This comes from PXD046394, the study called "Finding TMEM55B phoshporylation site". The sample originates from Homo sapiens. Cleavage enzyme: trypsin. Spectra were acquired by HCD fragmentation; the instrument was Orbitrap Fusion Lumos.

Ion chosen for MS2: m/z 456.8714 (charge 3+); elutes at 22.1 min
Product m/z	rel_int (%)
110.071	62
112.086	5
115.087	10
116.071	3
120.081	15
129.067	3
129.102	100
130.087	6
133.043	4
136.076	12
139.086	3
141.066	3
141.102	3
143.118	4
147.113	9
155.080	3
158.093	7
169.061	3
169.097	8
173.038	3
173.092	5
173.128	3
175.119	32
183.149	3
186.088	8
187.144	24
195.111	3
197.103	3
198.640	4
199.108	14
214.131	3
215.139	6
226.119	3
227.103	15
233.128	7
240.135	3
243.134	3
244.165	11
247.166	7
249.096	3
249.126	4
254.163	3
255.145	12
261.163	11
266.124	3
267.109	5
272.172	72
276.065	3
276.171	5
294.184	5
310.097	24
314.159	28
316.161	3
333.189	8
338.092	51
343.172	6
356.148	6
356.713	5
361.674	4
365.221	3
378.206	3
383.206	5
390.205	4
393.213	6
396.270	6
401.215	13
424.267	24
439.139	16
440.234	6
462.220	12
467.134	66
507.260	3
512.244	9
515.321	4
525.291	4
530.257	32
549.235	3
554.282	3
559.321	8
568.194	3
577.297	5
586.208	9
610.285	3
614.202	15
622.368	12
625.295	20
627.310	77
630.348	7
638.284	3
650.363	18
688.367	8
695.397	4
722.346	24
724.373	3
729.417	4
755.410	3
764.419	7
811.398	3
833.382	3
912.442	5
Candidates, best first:
* C[+39.9949]GHEFKPEEPR, probability 70%
Measured neutral mass: 1367.592 Da
Assigned peaks:
mz,ion
175.12,y1
272.17,y2
401.22,y3
530.26,y4
627.31,y5
314.16,y5²⁺
755.41,y6
378.21,y6²⁺
338.09,b3
467.13,b4
614.20,b5
158.09,y1-NH3
254.16,y2-H2O
255.15,y2-NH3
383.21,y3-H2O
512.24,y4-H2O
610.29,y5-NH3
507.26,y8-H2O²⁺
173.04,a2
310.10,a3
439.14,a4
586.21,a5
199.11,int(PE-CO)
227.10,int(PE)
267.11,int(HE)
276.17,int(FK)
356.15,int(PEE)
110.07,Imm-H
112.09,Imm-R-NH3
120.08,Imm-F